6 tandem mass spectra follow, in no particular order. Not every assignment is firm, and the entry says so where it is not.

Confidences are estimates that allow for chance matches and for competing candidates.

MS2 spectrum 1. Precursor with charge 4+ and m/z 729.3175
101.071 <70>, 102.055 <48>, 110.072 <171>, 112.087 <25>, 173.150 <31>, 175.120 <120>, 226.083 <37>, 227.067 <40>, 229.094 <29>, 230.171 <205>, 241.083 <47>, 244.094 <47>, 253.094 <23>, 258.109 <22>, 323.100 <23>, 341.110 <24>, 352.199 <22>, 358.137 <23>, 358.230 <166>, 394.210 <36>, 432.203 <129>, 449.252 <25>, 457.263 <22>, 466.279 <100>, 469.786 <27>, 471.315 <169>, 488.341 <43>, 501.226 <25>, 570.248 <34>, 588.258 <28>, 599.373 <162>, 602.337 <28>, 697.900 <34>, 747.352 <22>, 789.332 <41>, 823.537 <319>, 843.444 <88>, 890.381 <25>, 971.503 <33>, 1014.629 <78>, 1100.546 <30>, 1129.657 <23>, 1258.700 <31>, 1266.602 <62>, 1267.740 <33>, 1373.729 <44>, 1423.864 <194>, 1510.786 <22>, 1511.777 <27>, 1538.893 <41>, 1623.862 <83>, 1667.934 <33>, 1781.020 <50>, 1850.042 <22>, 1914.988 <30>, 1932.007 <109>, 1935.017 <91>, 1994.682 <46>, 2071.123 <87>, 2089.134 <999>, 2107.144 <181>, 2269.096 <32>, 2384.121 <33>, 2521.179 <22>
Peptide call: (+229.16)-QLQEDQENNLQDNQTSNSS(+79.97)PC(+57.02)R
Confidence: fairly high
Other candidates: none in contention
Matched intensity: 28% | Organism: Homo sapiens | Observed mass: 2913.241 Da
Interpreted peaks:
101.071 <70> = imm Q, 102.055 <48> = imm E, 110.072 <171> = unassigned, 112.087 <25> = imm R-NH3, 173.150 <31> = unassigned, 175.120 <120> = y1, 226.083 <37> = unassigned, 227.067 <40> = unassigned, 229.094 <29> = unassigned, 230.171 <205> = tag ion, 241.083 <47> = unassigned, 244.094 <47> = unassigned, 253.094 <23> = unassigned, 258.109 <22> = unassigned, 323.100 <23> = unassigned, 341.110 <24> = unassigned, 352.199 <22> = unassigned, 358.137 <23> = internal ENN, 358.230 <166> = b1, 394.210 <36> = unassigned, 432.203 <129> = y3, 449.252 <25> = unassigned, 457.263 <22> = unassigned, 466.279 <100> = unassigned, 469.786 <27> = unassigned, 471.315 <169> = b2, 488.341 <43> = unassigned, 501.226 <25> = y4-H3PO4, 570.248 <34> = unassigned, 588.258 <28> = y5-H3PO4, 599.373 <162> = b3, 602.337 <28> = unassigned, 697.900 <34> = unassigned, 747.352 <22> = unassigned, 789.332 <41> = y7-H3PO4, 823.537 <319> = unassigned, 843.444 <88> = b5, 890.381 <25> = y8-H3PO4, 971.503 <33> = b6, 1014.629 <78> = unassigned, 1100.546 <30> = b7, 1129.657 <23> = unassigned, 1258.700 <31> = unassigned, 1266.602 <62> = unassigned, 1267.740 <33> = unassigned, 1373.729 <44> = unassigned, 1423.864 <194> = unassigned, 1510.786 <22> = unassigned, 1511.777 <27> = unassigned, 1538.893 <41> = unassigned, 1623.862 <83> = unassigned, 1667.934 <33> = unassigned, 1781.020 <50> = unassigned, 1850.042 <22> = unassigned, 1914.988 <30> = unassigned, 1932.007 <109> = unassigned, 1935.017 <91> = unassigned, 1994.682 <46> = unassigned, 2071.123 <87> = unassigned, 2089.134 <999> = unassigned, 2107.144 <181> = unassigned, 2269.096 <32> = unassigned, 2384.121 <33> = unassigned, 2521.179 <22> = unassigned

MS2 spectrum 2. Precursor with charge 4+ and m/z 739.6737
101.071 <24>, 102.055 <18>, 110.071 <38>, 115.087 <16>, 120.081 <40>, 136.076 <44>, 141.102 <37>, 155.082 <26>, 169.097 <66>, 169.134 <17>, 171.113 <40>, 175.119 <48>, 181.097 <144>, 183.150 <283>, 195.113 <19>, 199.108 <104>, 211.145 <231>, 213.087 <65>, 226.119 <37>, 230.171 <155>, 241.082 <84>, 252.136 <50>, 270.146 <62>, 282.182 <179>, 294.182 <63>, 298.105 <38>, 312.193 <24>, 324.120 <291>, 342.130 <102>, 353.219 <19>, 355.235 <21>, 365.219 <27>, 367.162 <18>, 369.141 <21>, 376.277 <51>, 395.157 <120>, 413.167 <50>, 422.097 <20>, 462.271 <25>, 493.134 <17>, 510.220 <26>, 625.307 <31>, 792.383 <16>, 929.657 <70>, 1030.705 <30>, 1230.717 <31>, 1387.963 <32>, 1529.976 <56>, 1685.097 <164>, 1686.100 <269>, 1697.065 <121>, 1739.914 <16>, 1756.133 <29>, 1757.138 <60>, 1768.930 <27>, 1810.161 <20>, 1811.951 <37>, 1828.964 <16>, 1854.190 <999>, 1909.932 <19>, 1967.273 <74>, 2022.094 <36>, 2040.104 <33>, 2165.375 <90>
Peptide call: (+42.01)-S(+79.97)ETAPLAPTIPAPAEK(+229.16)TPVK(+229.16)K(+229.16)
Confidence: fairly high
Other candidates: (+42.01)-SET(+79.97)APLAPTIPAPAEK(+229.16)TPVK(+229.16)K(+229.16) [very low]
Matched intensity: 23% | Organism: Homo sapiens | Observed mass: 2954.666 Da
Interpreted peaks under the best match:
101.071 <24> = unassigned, 102.055 <18> = imm E, 110.071 <38> = unassigned, 115.087 <16> = unassigned, 120.081 <40> = unassigned, 136.076 <44> = unassigned, 141.102 <37> = unassigned, 155.082 <26> = unassigned, 169.097 <66> = unassigned, 169.134 <17> = unassigned, 171.113 <40> = unassigned, 175.119 <48> = unassigned, 181.097 <144> = unassigned, 183.150 <283> = unassigned, 195.113 <19> = unassigned, 199.108 <104> = unassigned, 211.145 <231> = unassigned, 213.087 <65> = unassigned, 226.119 <37> = unassigned, 230.171 <155> = tag ion, 241.082 <84> = b2-H3PO4, 252.136 <50> = unassigned, 270.146 <62> = unassigned, 282.182 <179> = unassigned, 294.182 <63> = unassigned, 298.105 <38> = unassigned, 312.193 <24> = unassigned, 324.120 <291> = unassigned, 342.130 <102> = b3-H3PO4, 353.219 <19> = unassigned, 355.235 <21> = unassigned, 365.219 <27> = unassigned, 367.162 <18> = unassigned, 369.141 <21> = unassigned, 376.277 <51> = y1, 395.157 <120> = unassigned, 413.167 <50> = b4-H3PO4, 422.097 <20> = b3-H2O, 462.271 <25> = unassigned, 493.134 <17> = b4-H2O, 510.220 <26> = b5-H3PO4, 625.307 <31> = unassigned, 792.383 <16> = unassigned, 929.657 <70> = y4, 1030.705 <30> = y5, 1230.717 <31> = unassigned, 1387.963 <32> = y6, 1529.976 <56> = unassigned, 1685.097 <164> = y9, 1686.100 <269> = y9 isotope, 1697.065 <121> = unassigned, 1739.914 <16> = unassigned, 1756.133 <29> = y10, 1757.138 <60> = y10 isotope, 1768.930 <27> = unassigned, 1810.161 <20> = unassigned, 1811.951 <37> = unassigned, 1828.964 <16> = unassigned, 1854.190 <999> = unassigned, 1909.932 <19> = unassigned, 1967.273 <74> = unassigned, 2022.094 <36> = unassigned, 2040.104 <33> = unassigned, 2165.375 <90> = unassigned

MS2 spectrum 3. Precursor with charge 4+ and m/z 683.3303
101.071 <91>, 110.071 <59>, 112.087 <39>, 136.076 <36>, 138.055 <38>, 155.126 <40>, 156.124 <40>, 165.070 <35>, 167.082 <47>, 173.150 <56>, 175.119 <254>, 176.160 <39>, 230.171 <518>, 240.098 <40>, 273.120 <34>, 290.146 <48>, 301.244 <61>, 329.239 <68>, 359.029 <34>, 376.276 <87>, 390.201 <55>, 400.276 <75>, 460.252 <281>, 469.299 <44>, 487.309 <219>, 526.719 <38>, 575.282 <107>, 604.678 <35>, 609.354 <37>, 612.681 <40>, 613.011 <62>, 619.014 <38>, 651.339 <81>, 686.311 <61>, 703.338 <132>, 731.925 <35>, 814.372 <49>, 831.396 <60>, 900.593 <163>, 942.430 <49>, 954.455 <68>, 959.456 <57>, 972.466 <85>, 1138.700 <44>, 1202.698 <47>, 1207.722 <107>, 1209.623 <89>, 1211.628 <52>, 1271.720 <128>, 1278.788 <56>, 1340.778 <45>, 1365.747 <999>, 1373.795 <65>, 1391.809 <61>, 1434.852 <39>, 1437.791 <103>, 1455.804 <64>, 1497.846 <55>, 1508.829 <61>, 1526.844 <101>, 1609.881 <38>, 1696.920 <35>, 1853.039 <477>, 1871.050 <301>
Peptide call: (+229.16)-VASPM(+15.99)NK(+229.16)S(+79.97)PSAM(+15.99)QQQDGLDR
Confidence: medium
Other candidates: (+229.16)-VASPM(+15.99)NK(+229.16)SPS(+79.97)AM(+15.99)QQQDGLDR [very low]
Organism: Homo sapiens | Observed mass: 2729.292 Da
Interpreted peaks under the best match:
101.071 <91> = imm Q, 110.071 <59> = unassigned, 112.087 <39> = imm R-NH3, 136.076 <36> = unassigned, 138.055 <38> = unassigned, 155.126 <40> = unassigned, 156.124 <40> = unassigned, 165.070 <35> = unassigned, 167.082 <47> = unassigned, 173.150 <56> = unassigned, 175.119 <254> = y1, 176.160 <39> = unassigned, 230.171 <518> = tag ion, 240.098 <40> = unassigned, 273.120 <34> = y2-NH3, 290.146 <48> = y2, 301.244 <61> = a1, 329.239 <68> = b1, 359.029 <34> = unassigned, 376.276 <87> = unassigned, 390.201 <55> = unassigned, 400.276 <75> = b2, 460.252 <281> = y4, 469.299 <44> = b3-H2O, 487.309 <219> = b3, 526.719 <38> = unassigned, 575.282 <107> = y5, 604.678 <35> = unassigned, 609.354 <37> = unassigned, 612.681 <40> = unassigned, 613.011 <62> = unassigned, 619.014 <38> = unassigned, 651.339 <81> = unassigned, 686.311 <61> = y6-NH3, 703.338 <132> = y6, 731.925 <35> = unassigned, 814.372 <49> = y7-NH3, 831.396 <60> = y7, 900.593 <163> = unassigned, 942.430 <49> = y8-NH3, 954.455 <68> = unassigned, 959.456 <57> = y8, 972.466 <85> = unassigned, 1138.700 <44> = b7-CH4SO, 1202.698 <47> = b7, 1207.722 <107> = unassigned, 1209.623 <89> = unassigned, 1211.628 <52> = unassigned, 1271.720 <128> = b8-H3PO4, 1278.788 <56> = unassigned, 1340.778 <45> = unassigned, 1365.747 <999> = unassigned, 1373.795 <65> = unassigned, 1391.809 <61> = unassigned, 1434.852 <39> = unassigned, 1437.791 <103> = unassigned, 1455.804 <64> = b10-H3PO4, 1497.846 <55> = unassigned, 1508.829 <61> = unassigned, 1526.844 <101> = b11-H3PO4, 1609.881 <38> = unassigned, 1696.920 <35> = unassigned, 1853.039 <477> = unassigned, 1871.050 <301> = unassigned

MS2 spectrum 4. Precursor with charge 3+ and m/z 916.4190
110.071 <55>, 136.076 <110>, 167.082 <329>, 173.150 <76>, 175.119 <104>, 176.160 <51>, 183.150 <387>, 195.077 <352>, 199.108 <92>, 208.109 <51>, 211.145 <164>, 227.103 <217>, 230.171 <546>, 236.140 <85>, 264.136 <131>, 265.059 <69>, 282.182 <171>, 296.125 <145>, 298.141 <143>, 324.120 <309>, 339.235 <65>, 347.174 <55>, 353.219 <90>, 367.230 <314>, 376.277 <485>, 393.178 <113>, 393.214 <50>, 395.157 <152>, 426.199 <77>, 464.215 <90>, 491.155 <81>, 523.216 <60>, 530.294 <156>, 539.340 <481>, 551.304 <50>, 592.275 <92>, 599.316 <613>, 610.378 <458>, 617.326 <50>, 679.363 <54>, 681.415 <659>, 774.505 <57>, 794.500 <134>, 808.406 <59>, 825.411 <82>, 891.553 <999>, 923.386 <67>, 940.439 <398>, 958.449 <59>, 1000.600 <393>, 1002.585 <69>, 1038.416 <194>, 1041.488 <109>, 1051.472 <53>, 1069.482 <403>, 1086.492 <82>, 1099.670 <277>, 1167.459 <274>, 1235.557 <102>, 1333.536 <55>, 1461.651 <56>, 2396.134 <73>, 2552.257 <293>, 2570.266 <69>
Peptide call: (+229.16)-HYS(+79.97)PEDEPS(+79.97)PEAQPIAAYK(+229.16)
Confidence: high
Other candidates: none in contention
Matched intensity: 67% | Organism: Homo sapiens | Observed mass: 2746.235 Da
Interpreted peaks:
110.071 <55> = imm H, 136.076 <110> = imm Y, 167.082 <329> = unassigned, 173.150 <76> = unassigned, 175.119 <104> = unassigned, 176.160 <51> = unassigned, 183.150 <387> = internal PI-CO, 195.077 <352> = unassigned, 199.108 <92> = internal PE-CO, 208.109 <51> = unassigned, 211.145 <164> = internal PI, 227.103 <217> = internal PE, 230.171 <546> = tag ion, 236.140 <85> = unassigned, 264.136 <131> = unassigned, 265.059 <69> = internal S(+79.97)P, 282.182 <171> = internal PIA, 296.125 <145> = unassigned, 298.141 <143> = internal PEA, 324.120 <309> = unassigned, 339.235 <65> = a1, 347.174 <55> = unassigned, 353.219 <90> = internal PIAA, 367.230 <314> = b1, 376.277 <485> = y1, 393.178 <113> = unassigned, 393.214 <50> = unassigned, 395.157 <152> = unassigned, 426.199 <77> = internal PEAQ, 464.215 <90> = unassigned, 491.155 <81> = internal EPS(+79.97)P, 523.216 <60> = unassigned, 530.294 <156> = b2, 539.340 <481> = y2, 551.304 <50> = unassigned, 592.275 <92> = unassigned, 599.316 <613> = b3-H3PO4, 610.378 <458> = y3, 617.326 <50> = unassigned, 679.363 <54> = unassigned, 681.415 <659> = y4, 774.505 <57> = unassigned, 794.500 <134> = y5, 808.406 <59> = unassigned, 825.411 <82> = b5-H3PO4, 891.553 <999> = y6, 923.386 <67> = b5, 940.439 <398> = b6-H3PO4, 958.449 <59> = unassigned, 1000.600 <393> = unassigned, 1002.585 <69> = y7-NH3, 1038.416 <194> = b6, 1041.488 <109> = unassigned, 1051.472 <53> = unassigned, 1069.482 <403> = b7-H3PO4, 1086.492 <82> = unassigned, 1099.670 <277> = unassigned, 1167.459 <274> = b7, 1235.557 <102> = unassigned, 1333.536 <55> = b9-H3PO4, 1461.651 <56> = unassigned, 2396.134 <73> = unassigned, 2552.257 <293> = unassigned, 2570.266 <69> = unassigned

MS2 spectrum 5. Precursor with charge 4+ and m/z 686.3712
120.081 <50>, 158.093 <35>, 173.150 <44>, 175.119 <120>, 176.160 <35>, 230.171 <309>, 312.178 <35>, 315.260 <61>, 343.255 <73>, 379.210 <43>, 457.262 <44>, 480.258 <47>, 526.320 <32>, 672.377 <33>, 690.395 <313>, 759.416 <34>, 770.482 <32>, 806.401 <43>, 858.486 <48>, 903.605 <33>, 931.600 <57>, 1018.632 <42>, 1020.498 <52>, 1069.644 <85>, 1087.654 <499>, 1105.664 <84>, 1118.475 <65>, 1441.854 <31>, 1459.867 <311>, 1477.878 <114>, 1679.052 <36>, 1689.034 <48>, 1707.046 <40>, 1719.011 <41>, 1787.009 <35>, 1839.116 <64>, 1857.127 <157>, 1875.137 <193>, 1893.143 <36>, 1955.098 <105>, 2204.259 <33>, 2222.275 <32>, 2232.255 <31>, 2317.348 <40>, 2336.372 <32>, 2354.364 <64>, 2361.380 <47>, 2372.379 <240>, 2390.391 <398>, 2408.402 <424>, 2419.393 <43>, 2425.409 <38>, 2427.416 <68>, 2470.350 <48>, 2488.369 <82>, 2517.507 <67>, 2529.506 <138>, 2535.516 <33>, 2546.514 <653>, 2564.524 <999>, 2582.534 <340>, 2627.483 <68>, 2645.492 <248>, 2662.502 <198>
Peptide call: (+229.16)-ISSGK(+229.16)SS(+79.97)PFK(+229.16)VS(+79.97)PLTFGR
Confidence: high
Other candidates: none in contention
Matched intensity: 29% | Organism: Homo sapiens | Observed mass: 2741.456 Da
Interpreted peaks:
120.081 <50> = imm F, 158.093 <35> = y1-NH3, 173.150 <44> = unassigned, 175.119 <120> = y1, 176.160 <35> = unassigned, 230.171 <309> = tag ion, 312.178 <35> = unassigned, 315.260 <61> = a1, 343.255 <73> = b1, 379.210 <43> = y3, 457.262 <44> = unassigned, 480.258 <47> = y4, 526.320 <32> = unassigned, 672.377 <33> = unassigned, 690.395 <313> = y6, 759.416 <34> = y7-H3PO4, 770.482 <32> = unassigned, 806.401 <43> = unassigned, 858.486 <48> = y8-H3PO4, 903.605 <33> = a5, 931.600 <57> = b5, 1018.632 <42> = b6, 1020.498 <52> = unassigned, 1069.644 <85> = unassigned, 1087.654 <499> = b7-H3PO4, 1105.664 <84> = unassigned, 1118.475 <65> = unassigned, 1441.854 <31> = unassigned, 1459.867 <311> = y11-H3PO4, 1477.878 <114> = unassigned, 1679.052 <36> = unassigned, 1689.034 <48> = b10-H3PO4, 1707.046 <40> = unassigned, 1719.011 <41> = unassigned, 1787.009 <35> = b10, 1839.116 <64> = unassigned, 1857.127 <157> = unassigned, 1875.137 <193> = unassigned, 1893.143 <36> = unassigned, 1955.098 <105> = b12-H3PO4, 2204.259 <33> = unassigned, 2222.275 <32> = unassigned, 2232.255 <31> = unassigned, 2317.348 <40> = unassigned, 2336.372 <32> = unassigned, 2354.364 <64> = unassigned, 2361.380 <47> = unassigned, 2372.379 <240> = unassigned, 2390.391 <398> = unassigned, 2408.402 <424> = unassigned, 2419.393 <43> = unassigned, 2425.409 <38> = unassigned, 2427.416 <68> = unassigned, 2470.350 <48> = unassigned, 2488.369 <82> = unassigned, 2517.507 <67> = unassigned, 2529.506 <138> = unassigned, 2535.516 <33> = unassigned, 2546.514 <653> = unassigned, 2564.524 <999> = unassigned, 2582.534 <340> = unassigned, 2627.483 <68> = unassigned, 2645.492 <248> = unassigned, 2662.502 <198> = unassigned

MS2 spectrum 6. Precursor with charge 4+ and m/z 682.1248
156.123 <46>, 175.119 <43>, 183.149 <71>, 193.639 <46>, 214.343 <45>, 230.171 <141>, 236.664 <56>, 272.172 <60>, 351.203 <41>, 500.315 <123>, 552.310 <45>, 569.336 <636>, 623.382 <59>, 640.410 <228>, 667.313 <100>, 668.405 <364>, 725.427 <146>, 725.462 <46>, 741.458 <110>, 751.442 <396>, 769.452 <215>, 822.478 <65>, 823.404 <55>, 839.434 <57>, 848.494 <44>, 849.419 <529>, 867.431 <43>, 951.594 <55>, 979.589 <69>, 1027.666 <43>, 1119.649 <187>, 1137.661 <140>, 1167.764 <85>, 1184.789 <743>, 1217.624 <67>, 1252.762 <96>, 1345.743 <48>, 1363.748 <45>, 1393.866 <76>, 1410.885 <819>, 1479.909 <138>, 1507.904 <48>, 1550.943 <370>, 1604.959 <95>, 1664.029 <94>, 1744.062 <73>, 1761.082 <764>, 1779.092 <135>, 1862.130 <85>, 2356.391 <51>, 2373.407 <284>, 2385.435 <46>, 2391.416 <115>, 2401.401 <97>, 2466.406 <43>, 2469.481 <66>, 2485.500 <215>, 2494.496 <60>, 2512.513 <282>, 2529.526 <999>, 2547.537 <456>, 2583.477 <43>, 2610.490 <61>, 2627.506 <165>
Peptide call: (+229.16)-RNS(+79.97)VTPLAS(+79.97)PEPTK(+229.16)K(+229.16)PR
Confidence: high
Other candidates: none in contention
Matched intensity: 51% | Organism: Homo sapiens | Observed mass: 2724.470 Da
Interpreted peaks:
156.123 <46> = unassigned, 175.119 <43> = y1, 183.149 <71> = unassigned, 193.639 <46> = b1++, 214.343 <45> = unassigned, 230.171 <141> = tag ion, 236.664 <56> = unassigned, 272.172 <60> = y2, 351.203 <41> = unassigned, 500.315 <123> = b2, 552.310 <45> = unassigned, 569.336 <636> = b3-H3PO4, 623.382 <59> = unassigned, 640.410 <228> = unassigned, 667.313 <100> = b3, 668.405 <364> = b4-H3PO4, 725.427 <146> = unassigned, 725.462 <46> = unassigned, 741.458 <110> = unassigned, 751.442 <396> = unassigned, 769.452 <215> = b5-H3PO4, 822.478 <65> = unassigned, 823.404 <55> = unassigned, 839.434 <57> = a5, 848.494 <44> = unassigned, 849.419 <529> = b5-H2O, 867.431 <43> = b5, 951.594 <55> = unassigned, 979.589 <69> = b7-H3PO4, 1027.666 <43> = unassigned, 1119.649 <187> = unassigned, 1137.661 <140> = unassigned, 1167.764 <85> = y6-NH3, 1184.789 <743> = y6, 1217.624 <67> = b9-H3PO4, 1252.762 <96> = unassigned, 1345.743 <48> = unassigned, 1363.748 <45> = unassigned, 1393.866 <76> = y8-NH3, 1410.885 <819> = y8, 1479.909 <138> = y9-H3PO4, 1507.904 <48> = unassigned, 1550.943 <370> = y10-H3PO4, 1604.959 <95> = unassigned, 1664.029 <94> = y11-H3PO4, 1744.062 <73> = unassigned, 1761.082 <764> = y12-H3PO4, 1779.092 <135> = unassigned, 1862.130 <85> = y13-H3PO4, 2356.391 <51> = unassigned, 2373.407 <284> = unassigned, 2385.435 <46> = unassigned, 2391.416 <115> = unassigned, 2401.401 <97> = unassigned, 2466.406 <43> = unassigned, 2469.481 <66> = unassigned, 2485.500 <215> = unassigned, 2494.496 <60> = unassigned, 2512.513 <282> = unassigned, 2529.526 <999> = unassigned, 2547.537 <456> = unassigned, 2583.477 <43> = unassigned, 2610.490 <61> = unassigned, 2627.506 <165> = unassigned

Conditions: The sample under study is from Homo sapiens. Cleavage enzyme: trypsin. Acquisition was done on Q Exactive HF-X. Processing: isotope clusters collapsed and converted to charge 1; other peaks left as measured.